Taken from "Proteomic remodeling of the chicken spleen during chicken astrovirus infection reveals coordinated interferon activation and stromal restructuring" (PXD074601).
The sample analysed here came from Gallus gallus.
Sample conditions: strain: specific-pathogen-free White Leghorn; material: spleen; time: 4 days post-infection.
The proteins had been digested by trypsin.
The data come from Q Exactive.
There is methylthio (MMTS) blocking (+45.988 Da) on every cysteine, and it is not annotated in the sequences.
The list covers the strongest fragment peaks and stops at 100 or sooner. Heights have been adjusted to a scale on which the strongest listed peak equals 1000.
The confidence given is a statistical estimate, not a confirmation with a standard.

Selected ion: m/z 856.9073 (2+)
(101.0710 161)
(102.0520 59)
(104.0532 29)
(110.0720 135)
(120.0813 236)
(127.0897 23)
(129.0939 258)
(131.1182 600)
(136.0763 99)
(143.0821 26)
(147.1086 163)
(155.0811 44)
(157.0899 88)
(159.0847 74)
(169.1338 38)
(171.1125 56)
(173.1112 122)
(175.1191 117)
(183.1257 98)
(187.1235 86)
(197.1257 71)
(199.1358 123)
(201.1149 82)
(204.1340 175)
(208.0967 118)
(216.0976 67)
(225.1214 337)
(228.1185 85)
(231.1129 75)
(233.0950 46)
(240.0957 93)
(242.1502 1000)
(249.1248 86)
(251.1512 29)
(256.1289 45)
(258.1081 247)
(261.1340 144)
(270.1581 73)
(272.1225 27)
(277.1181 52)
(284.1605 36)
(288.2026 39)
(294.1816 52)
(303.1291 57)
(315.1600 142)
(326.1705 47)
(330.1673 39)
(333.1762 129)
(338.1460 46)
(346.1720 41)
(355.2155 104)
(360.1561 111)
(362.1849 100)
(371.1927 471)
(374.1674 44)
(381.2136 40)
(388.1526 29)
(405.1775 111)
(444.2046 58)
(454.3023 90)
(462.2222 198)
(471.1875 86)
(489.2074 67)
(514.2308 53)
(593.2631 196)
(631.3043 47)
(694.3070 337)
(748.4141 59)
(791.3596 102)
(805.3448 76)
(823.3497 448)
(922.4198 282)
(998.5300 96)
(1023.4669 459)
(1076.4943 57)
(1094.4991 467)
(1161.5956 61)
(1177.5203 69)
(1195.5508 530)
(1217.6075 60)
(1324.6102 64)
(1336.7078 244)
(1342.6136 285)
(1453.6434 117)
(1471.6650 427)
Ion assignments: 204.1340 is y2, 333.1762 is y3, 462.2222 is y4, 593.2631 is y5, 694.3070 is y6, 823.3497 is y7, 922.4198 is y8, 1023.4669 is y9, 1094.4991 is y10, 1195.5508 is y11, 1342.6136 is y12, 1471.6650 is y13, 242.1502 is b2, 371.1927 is b3, 444.2046 is y4-H2O, 805.3448 is y7-H2O, 1076.4943 is y10-H2O, 1324.6102 is y12-H2O, 1453.6434 is y13-H2O, 791.3596 is y14-H2O^2, 225.1214 is b2-NH3, 231.1129 is int(FT-H2O), 233.0950 is int(TM), 240.0957 is int(QE-H2O), 249.1248 is int(FT), 258.1081 is int(QE), 277.1181 is int(EF), 330.1673 is int(TVE), 405.1775 is int(QEF), 101.0710 is Imm-Q, 104.0532 is Imm-M, 120.0813 is Imm-F
Call: LQEFTATVETMEEGK
How sure: 99%
Alternative assignments: none close
Modifications: none
Calculated monoisotopic mass: 1711.7975 Da
Intensity explained: 61%
Bond coverage: 12 of 14
Protein match: Myosin-11 (MYH11, P10587)
Location: 1386-1400
Precursor neutral mass: 1711.800 Da